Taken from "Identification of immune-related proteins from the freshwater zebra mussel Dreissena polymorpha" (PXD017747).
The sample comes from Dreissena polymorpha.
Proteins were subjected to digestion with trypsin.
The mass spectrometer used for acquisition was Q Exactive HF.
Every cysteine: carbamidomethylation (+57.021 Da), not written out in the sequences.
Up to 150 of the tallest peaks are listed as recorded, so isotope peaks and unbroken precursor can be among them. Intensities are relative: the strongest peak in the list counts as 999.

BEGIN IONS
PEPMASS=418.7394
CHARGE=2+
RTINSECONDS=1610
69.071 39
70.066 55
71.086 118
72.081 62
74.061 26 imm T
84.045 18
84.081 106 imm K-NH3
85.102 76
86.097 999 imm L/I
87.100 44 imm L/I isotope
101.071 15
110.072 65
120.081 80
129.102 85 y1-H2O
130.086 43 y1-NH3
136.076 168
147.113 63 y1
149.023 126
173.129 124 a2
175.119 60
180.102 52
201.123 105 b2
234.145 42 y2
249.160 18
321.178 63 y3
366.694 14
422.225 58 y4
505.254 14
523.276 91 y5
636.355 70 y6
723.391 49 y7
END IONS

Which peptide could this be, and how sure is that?
ISITTSSK
Estimated confidence: confident, 99%

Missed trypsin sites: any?
No site was missed.

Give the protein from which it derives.
Uncharacterized protein (DPMN_139757, A0A9D4G9K4), residues 177 to 184.

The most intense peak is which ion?
The ion at m/z 86.097 is imm L/I, corresponding to the immonium ion of leucine or isoleucine.

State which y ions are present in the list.
y1, y2, y3, y4, y5, y6 and y7.